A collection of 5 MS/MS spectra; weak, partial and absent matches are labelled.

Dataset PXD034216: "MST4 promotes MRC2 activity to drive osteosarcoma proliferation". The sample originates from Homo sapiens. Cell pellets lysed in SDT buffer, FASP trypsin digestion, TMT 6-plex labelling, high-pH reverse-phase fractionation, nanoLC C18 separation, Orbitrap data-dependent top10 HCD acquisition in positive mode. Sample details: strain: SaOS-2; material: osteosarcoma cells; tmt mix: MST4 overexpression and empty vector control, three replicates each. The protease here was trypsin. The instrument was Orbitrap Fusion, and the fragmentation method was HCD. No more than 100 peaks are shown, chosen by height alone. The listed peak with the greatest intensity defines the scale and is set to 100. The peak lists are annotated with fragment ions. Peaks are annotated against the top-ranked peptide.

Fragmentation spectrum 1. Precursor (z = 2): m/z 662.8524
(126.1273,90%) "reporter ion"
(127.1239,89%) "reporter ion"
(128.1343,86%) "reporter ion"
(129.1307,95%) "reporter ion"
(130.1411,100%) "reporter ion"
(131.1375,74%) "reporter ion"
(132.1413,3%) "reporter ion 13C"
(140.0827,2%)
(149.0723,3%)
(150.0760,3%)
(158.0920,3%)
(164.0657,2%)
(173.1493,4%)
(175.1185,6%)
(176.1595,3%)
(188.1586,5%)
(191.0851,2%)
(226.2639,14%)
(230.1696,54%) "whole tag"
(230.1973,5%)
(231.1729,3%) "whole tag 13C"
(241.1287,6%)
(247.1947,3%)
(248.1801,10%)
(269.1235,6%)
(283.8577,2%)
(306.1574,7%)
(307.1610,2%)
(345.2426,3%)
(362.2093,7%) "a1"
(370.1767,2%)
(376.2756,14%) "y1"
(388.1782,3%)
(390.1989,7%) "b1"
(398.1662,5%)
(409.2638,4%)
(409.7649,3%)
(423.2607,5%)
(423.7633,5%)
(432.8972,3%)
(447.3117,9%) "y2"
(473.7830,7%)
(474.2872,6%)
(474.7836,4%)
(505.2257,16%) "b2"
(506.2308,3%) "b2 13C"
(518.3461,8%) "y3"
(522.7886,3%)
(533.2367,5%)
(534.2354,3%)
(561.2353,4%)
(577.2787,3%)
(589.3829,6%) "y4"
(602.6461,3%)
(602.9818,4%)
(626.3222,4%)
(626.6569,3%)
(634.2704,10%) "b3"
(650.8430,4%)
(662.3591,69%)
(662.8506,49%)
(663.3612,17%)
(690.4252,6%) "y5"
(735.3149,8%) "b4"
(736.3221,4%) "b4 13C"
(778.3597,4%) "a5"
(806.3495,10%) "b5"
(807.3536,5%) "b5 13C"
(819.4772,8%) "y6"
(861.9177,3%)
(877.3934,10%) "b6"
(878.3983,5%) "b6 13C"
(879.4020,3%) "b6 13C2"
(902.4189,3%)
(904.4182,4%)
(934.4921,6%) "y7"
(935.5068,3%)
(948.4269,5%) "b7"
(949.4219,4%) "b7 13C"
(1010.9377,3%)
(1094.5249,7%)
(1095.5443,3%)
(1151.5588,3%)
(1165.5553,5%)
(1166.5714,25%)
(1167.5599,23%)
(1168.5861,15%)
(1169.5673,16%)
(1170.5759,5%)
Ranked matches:
1. [TMT6plex]-C[Carbamidomethyl]DETAAAK[TMT6plex] picked at isotope +1 - very strong
Matched intensity: 64% | Bond coverage: 7 of 7

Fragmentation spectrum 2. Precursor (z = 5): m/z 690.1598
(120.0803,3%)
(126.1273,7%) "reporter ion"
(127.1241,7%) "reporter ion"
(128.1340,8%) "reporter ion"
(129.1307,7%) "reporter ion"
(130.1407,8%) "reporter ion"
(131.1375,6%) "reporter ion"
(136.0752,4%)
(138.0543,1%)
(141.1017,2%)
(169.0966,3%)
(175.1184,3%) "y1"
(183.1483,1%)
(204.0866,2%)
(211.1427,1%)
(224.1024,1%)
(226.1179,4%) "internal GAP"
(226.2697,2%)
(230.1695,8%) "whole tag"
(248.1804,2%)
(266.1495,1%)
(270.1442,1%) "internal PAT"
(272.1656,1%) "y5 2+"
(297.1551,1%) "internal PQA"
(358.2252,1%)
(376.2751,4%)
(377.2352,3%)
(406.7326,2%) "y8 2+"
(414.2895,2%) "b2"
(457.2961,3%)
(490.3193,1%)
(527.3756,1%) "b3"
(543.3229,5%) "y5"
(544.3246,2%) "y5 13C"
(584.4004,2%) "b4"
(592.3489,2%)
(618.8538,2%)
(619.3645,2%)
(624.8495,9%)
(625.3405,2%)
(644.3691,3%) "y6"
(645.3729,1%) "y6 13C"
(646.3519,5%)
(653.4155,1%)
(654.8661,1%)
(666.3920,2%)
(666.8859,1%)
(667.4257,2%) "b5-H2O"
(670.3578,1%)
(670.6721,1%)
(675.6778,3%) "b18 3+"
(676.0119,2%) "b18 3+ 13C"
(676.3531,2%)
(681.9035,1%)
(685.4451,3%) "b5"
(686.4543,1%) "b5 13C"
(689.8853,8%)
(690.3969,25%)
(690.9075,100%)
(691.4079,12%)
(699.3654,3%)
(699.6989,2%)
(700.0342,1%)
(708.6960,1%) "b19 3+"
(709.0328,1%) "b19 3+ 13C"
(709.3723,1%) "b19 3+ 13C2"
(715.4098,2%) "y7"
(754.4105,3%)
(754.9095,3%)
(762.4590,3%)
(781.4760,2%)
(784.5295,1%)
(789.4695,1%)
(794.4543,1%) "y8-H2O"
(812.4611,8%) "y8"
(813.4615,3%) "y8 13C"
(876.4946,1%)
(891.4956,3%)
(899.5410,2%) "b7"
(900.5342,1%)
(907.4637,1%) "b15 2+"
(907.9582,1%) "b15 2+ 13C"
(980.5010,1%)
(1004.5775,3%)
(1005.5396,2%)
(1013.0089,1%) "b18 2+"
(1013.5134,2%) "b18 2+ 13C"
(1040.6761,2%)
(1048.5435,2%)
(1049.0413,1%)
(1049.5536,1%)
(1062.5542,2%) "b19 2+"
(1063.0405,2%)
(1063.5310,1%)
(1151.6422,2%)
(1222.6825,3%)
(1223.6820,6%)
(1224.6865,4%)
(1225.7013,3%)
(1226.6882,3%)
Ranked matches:
1. [TMT6plex]-ALLGTVN[Deamidated]GGPQHWHDGPGVPQASGAPATPSALR - very strong
Matched intensity: 30% | Bond coverage: 13 of 32

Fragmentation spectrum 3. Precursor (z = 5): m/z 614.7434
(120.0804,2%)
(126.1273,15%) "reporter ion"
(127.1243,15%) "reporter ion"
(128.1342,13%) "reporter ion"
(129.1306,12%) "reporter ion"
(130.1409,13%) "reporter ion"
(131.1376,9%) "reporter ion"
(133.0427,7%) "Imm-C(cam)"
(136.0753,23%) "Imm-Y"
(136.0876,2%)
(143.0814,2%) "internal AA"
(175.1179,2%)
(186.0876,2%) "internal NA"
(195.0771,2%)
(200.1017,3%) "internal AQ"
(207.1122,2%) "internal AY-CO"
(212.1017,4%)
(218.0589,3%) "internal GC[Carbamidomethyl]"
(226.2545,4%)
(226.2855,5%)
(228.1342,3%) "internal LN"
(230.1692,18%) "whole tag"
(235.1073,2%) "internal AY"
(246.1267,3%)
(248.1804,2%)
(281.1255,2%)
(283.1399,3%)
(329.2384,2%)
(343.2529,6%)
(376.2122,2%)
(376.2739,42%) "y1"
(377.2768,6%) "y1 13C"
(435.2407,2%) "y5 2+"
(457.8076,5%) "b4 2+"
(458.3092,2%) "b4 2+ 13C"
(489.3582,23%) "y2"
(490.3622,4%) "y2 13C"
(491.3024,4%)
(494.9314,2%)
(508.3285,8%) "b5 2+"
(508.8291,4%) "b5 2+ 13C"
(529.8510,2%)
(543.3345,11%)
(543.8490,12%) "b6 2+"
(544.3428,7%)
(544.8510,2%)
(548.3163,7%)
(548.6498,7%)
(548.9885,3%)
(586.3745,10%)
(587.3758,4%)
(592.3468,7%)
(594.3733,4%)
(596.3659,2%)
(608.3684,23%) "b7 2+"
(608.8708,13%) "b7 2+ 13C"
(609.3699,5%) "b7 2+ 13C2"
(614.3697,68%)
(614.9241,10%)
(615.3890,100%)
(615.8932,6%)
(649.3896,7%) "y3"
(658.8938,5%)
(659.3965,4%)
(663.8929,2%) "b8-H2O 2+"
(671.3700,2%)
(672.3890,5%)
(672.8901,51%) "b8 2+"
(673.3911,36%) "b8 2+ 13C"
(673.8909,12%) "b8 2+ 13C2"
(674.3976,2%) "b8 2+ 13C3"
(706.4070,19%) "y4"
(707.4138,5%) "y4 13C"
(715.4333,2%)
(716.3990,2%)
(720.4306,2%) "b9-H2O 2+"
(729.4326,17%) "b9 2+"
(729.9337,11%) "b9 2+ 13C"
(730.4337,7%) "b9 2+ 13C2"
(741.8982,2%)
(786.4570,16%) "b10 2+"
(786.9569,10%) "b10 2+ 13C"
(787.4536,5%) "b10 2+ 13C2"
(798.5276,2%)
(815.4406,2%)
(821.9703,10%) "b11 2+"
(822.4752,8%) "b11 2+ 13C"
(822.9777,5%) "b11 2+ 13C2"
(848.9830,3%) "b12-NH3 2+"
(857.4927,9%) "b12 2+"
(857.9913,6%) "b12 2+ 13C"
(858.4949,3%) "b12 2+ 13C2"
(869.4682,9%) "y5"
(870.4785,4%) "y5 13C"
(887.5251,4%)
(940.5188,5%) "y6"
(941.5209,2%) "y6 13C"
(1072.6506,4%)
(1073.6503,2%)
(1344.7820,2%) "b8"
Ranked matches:
1. [TMT6plex]-DK[TMT6plex]VLTAEELNAAQTSVAYGC[Carbamidomethyl]IK[TMT6plex] picked at isotope +1 - very strong
Matched intensity: 63% | Bond coverage: 15 of 21

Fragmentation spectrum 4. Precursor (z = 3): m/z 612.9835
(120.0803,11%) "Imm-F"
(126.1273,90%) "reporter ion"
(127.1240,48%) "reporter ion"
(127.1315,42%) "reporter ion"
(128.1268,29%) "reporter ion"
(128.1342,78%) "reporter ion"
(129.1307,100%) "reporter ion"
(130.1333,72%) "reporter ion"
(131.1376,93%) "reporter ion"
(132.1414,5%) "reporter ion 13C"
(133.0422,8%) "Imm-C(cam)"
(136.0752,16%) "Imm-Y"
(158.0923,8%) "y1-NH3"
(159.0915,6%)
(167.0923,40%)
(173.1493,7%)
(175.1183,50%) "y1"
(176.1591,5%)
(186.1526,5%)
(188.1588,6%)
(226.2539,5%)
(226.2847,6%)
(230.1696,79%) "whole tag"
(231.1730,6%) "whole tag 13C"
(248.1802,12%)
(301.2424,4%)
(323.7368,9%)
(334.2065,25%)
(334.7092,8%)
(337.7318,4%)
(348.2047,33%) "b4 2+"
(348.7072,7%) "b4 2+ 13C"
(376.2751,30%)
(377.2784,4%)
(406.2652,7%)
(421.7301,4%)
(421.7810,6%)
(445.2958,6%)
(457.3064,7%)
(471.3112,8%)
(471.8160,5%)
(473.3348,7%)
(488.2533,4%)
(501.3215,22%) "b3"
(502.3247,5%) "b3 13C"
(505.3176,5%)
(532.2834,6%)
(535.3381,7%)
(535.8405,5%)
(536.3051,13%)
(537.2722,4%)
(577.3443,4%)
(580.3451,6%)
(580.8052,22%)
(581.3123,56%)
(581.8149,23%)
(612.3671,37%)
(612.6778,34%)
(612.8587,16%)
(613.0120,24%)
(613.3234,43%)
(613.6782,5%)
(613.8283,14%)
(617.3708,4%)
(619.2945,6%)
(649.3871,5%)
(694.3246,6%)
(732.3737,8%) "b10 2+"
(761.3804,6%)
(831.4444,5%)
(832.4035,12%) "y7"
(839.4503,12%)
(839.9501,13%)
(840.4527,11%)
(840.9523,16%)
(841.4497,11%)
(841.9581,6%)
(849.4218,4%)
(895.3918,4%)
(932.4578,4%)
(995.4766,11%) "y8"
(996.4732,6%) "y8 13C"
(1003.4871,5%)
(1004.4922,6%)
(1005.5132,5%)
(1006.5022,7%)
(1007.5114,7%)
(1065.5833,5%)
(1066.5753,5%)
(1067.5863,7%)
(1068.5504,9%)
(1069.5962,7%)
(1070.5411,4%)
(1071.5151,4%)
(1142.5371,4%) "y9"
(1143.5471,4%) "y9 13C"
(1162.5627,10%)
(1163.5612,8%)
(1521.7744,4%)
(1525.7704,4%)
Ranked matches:
1. [TMT6plex]-ITGH[Carbamidomethyl]FYAC[Carbamidomethyl]QVAQR - strong
Matched intensity: 53% | Bond coverage: 6 of 12

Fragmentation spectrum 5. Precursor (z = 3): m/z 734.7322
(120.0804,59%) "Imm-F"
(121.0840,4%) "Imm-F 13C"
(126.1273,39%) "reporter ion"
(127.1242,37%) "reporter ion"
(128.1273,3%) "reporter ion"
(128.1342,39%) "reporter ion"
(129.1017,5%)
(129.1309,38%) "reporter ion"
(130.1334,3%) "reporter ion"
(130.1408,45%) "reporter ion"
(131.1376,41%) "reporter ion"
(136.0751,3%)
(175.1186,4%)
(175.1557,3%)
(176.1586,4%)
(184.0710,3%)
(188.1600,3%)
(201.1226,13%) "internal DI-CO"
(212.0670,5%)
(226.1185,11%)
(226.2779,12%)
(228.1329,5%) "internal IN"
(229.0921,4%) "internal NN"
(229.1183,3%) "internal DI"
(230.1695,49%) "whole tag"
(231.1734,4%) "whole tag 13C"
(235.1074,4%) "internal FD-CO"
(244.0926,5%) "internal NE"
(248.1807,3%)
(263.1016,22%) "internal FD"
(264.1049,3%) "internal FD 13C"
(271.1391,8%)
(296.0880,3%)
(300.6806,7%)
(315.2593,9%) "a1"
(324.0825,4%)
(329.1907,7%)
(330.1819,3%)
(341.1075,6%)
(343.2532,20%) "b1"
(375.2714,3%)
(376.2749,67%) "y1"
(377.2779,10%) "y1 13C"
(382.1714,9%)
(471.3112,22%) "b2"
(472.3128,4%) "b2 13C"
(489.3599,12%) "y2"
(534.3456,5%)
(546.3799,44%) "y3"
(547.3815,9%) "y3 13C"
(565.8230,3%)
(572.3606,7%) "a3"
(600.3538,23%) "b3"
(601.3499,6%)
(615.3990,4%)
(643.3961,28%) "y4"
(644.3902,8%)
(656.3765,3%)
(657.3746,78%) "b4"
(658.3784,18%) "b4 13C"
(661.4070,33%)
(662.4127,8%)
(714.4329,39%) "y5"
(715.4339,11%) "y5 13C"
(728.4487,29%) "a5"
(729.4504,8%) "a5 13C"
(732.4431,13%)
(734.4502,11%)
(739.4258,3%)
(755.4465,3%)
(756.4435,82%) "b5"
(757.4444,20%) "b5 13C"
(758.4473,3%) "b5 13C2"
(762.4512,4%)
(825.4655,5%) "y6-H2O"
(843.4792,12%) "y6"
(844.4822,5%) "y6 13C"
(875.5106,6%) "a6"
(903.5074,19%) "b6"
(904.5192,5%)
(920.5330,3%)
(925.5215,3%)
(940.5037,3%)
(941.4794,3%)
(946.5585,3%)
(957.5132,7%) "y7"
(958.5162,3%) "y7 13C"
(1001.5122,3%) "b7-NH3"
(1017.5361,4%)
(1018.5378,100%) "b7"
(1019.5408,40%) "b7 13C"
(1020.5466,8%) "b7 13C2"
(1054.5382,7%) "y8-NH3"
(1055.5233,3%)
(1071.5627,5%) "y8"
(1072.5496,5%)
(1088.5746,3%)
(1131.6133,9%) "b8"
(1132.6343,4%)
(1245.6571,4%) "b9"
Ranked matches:
1. [TMT6plex]-IQEGVFDINNEAN[Ammonia-loss]GIK[TMT6plex] - moderate